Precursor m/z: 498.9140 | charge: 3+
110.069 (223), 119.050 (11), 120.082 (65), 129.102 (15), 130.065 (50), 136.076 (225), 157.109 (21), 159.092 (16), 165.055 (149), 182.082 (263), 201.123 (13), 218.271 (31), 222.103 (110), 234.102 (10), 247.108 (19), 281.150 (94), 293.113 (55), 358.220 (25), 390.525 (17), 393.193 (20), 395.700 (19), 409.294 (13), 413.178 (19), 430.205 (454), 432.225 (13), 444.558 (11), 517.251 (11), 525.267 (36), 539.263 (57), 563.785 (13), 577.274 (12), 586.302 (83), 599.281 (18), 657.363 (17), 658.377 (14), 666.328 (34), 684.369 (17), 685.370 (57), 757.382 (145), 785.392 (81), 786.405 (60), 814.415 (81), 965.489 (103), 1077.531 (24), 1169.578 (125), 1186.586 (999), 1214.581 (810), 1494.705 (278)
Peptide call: RSADFGRTWHVY [99%]
Mods: none | Elemental formula: C68H95N21O18 | Monoisotopic mass: 1493.7164 Da | Precursor error: +2.5 ppm | Backbone bonds with an ion: 6 of 11 | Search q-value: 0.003 | From protein: Laminin subunit beta-2 (LAMB2, P55268) | Location: 164-175 | Protein's organism: Homo sapiens | Stretches of unproven order: R1-D4, G6-R7, T8-W9
Peak annotations:
110.069 223 none
119.050 11 none
120.082 65 imm. F
129.102 15 none
130.065 50 none
136.076 225 imm. Y
157.109 21 none
159.092 16 imm. W
165.055 149 none
182.082 263 y1
201.123 13 none
218.271 31 none
222.103 110 none
234.102 10 none
247.108 19 none
281.150 94 y2
293.113 55 none
358.220 25 none
390.525 17 none
393.193 20 none
395.700 19 b7 2+
409.294 13 none
413.178 19 b4-NH3
430.205 454 b4
432.225 13 none
444.558 11 none
517.251 11 none
525.267 36 none
539.263 57 b9 2+
563.785 13 none
577.274 12 b5
586.302 83 none
599.281 18 b10-NH3 2+
657.363 17 none
658.377 14 none
666.328 34 none
684.369 17 none
685.370 57 none
757.382 145 none
785.392 81 none
786.405 60 none
814.415 81 none
965.489 103 none
1077.531 24 b9
1169.578 125 none
1186.586 999 a10
1214.581 810 b10
1494.705 278 none

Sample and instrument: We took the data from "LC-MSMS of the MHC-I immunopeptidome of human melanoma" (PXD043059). The sample analysed here came from Homo sapiens. Experimental condition: extract: MHC class I immunoprecipitated peptides. Note that the peptides were measured with no protease digestion. Recorded on orbitrap.